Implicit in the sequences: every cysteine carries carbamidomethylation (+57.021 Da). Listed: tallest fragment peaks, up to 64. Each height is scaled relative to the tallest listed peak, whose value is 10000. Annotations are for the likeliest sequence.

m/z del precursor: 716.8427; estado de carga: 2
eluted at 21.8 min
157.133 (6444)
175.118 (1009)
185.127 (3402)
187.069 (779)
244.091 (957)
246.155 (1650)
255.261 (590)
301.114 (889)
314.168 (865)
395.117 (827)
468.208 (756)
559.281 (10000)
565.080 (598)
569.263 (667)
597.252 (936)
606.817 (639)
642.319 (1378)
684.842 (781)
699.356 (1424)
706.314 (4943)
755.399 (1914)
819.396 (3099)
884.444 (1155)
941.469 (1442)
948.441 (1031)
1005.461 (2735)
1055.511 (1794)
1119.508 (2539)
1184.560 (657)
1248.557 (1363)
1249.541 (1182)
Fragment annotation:
  175.118 y1
  246.155 y2
  559.281 y5
  706.314 y6
  819.396 y7
  948.441 y8
  1005.461 y9
  1119.508 y10
  185.127 b2
  314.168 b3
  642.319 y6-64
  755.399 y7-64
  884.444 y8-64
  941.469 y9-64
  1055.511 y10-64
  468.208 b5-17
  597.252 b6-17
  157.133 a2
  684.842 parent-64^2+
  187.069 internal-GE
  244.091 internal-EN
  301.114 internal-ENG
Suggested sequence: ALENGEIM[+15.9949]PSEAR
Match probability: 0.99
Also possible: none
Modifications: oxidation on M8
Molecular formula: C58H97N17O23S
Calculated mass: 1431.6664 Da
Bond coverage: 9 of 12
Protein match: 5'-3' exoribonuclease 1 (xrn-1, Q9BHK7)
Protein positions: 115-127
Precursor neutral mass: 1431.671 Da
Residues the ladder does not order: A1-L2, P9-E11

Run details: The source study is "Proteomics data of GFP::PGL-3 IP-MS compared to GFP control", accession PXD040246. Taxon: Caenorhabditis elegans. The proteins had been digested by trypsin. The fragmentation method was HCD, and the measurements were made on Orbitrap Exploris 480.